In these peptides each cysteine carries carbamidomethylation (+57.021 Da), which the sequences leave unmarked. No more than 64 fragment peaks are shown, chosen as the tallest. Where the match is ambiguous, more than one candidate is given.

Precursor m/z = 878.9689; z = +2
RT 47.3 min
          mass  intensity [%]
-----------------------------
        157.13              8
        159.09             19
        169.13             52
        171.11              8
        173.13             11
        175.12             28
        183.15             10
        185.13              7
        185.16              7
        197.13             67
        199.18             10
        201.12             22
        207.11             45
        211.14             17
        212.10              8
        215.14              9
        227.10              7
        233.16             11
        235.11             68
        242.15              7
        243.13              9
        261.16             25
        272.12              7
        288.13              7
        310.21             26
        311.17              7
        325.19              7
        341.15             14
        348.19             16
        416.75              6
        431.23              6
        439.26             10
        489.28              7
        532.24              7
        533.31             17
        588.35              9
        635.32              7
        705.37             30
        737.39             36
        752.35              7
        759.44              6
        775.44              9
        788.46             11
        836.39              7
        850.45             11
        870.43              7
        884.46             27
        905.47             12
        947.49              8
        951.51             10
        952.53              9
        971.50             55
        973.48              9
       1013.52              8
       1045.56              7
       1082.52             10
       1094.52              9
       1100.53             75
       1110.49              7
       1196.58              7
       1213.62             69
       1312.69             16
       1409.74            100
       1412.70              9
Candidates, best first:
* AYLPVIESFGFSGTLR: 99%
Mods: none | Monoisotopic mass: 1755.9196 Da | Bonds covered: 10 of 15 | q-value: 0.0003 | Neutral mass: 1755.923 Da | Stretches of unproven order: A1-Y2, G10-F11, S12-L15
Assignments: y1 +R at 175.12, y5 at 533.31, y7 +GF at 737.39, y8 +F at 884.46, y9 +S at 971.50, y10 +E at 1100.53, y11 +I at 1213.62, y12 +V at 1312.69, y13 +P at 1409.74, y13^2 at 705.37, b2 +AY at 235.11, b3 +L at 348.19, y10-H2O at 1082.52, y11-NH3 at 1196.58, a2 at 207.11, internal PV-CO at 169.13, internal LP-CO at 183.15, internal PV at 197.13, internal LP at 211.14, internal TL at 215.14, internal IE at 243.13, internal LPV at 310.21, internal PVIE at 439.26

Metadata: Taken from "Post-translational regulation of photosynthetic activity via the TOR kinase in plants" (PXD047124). The origin of the sample is Nicotiana benthamiana. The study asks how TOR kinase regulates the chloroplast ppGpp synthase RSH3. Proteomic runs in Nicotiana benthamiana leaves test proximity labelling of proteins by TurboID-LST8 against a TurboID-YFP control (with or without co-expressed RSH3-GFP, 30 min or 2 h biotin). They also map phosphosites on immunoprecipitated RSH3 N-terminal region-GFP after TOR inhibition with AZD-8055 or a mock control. Conditions of this sample: material: leaf; treatment: biotin labelling; time: 2 h; extract: streptavidin enrichment of biotinylated proteins. The peptides result from digestion with trypsin. The fragmentation method was HCD, and the measurements were made on Q Exactive.